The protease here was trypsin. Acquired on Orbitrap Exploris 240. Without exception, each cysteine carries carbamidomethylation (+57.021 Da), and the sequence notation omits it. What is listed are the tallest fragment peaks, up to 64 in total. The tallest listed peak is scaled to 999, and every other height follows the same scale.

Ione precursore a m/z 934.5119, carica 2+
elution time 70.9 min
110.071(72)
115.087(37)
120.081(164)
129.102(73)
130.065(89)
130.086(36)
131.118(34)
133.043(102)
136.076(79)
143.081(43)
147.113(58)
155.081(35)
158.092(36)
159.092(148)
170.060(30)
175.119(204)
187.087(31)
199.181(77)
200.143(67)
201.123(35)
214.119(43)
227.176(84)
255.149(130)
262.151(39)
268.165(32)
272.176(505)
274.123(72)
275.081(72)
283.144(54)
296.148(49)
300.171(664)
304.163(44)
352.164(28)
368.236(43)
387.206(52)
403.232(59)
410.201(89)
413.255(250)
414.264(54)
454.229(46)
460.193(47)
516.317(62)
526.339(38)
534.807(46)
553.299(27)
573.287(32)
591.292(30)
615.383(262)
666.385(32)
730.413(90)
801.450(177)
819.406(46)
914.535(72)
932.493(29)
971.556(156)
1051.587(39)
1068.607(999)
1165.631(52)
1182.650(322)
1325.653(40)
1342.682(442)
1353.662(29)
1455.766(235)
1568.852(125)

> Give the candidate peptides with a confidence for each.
{"WLLLCNPGLADVIVER": 0.99}

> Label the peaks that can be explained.
  1068.61 y10
  300.17 b2
  272.18 a2
  1342.68 y12
  1182.65 y11
  615.38 y5
  413.26 b3
  1455.77 y13
  175.12 y1
  801.45 y7
  971.56 y9
  159.09 imm W
  1568.85 y14
  133.04 imm C(cam)
  730.41 y6
  227.18 int(LL)
  199.18 int(LL-28)
  914.54 y8
  275.08 int(CN)
  274.12 int(LC)
  516.32 y4
  403.23 y3
  387.21 int(LLC)
  1165.63 y11-17
  534.81 y10^2
  454.23 int(PGLAD)
  304.16 y2
  1325.65 y12-17
  1051.59 y10-17
  526.34 b4
  158.09 y1-17
  155.08 int(PG)
  268.17 int(PGL)
  553.30 int(PGLADV)

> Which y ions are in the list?
y1, y2, y3, y4, y5, y6, y7, y8, y9, y10, y11, y12, y13 and y14.